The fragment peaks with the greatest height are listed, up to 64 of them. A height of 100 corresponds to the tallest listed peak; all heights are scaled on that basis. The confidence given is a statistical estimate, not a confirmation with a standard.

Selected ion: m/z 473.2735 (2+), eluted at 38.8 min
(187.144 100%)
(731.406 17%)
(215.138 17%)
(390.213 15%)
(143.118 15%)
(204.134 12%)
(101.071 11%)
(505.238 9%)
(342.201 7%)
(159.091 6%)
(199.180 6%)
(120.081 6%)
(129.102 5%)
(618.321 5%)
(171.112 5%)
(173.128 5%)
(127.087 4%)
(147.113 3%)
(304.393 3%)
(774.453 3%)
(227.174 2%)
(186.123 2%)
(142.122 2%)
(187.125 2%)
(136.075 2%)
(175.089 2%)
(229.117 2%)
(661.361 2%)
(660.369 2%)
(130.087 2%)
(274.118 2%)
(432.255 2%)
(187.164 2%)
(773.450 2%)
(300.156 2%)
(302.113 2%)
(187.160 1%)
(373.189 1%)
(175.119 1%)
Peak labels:
mz,ion
147.113,y1
204.134,y2
390.213,y3
505.238,y4
618.321,y5
731.406,y6
215.138,b2
129.102,y1-H2O
130.087,y1-NH3
186.123,y2-H2O
373.189,y3-NH3
187.144,a2
199.180,internal II-CO
227.174,internal II
229.117,internal ID
274.118,internal DW-CO
302.113,internal DW
342.201,internal IID
159.091,imm. W
Peptide call: TIIIDWGK 99%
Modifications: none; Chemical formula: C45H72N10O12; Calculated monoisotopic mass: 944.5331 Da; Error: -0.7 ppm; Cleavages seen: 6 of 7; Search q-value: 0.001; Protein: Uncharacterized protein (PCOR1329_LOCUS85276, A0ABN9YEX1); Precursor neutral mass: 944.532 Da

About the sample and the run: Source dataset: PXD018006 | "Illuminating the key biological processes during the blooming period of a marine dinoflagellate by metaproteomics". Sample: Prorocentrum donghaiense. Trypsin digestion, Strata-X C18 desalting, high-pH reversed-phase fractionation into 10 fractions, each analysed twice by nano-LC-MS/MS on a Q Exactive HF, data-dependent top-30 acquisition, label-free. The digestion used trypsin. The peptide ions were fragmented by HCD; the mass spectrometer was Q Exactive HF.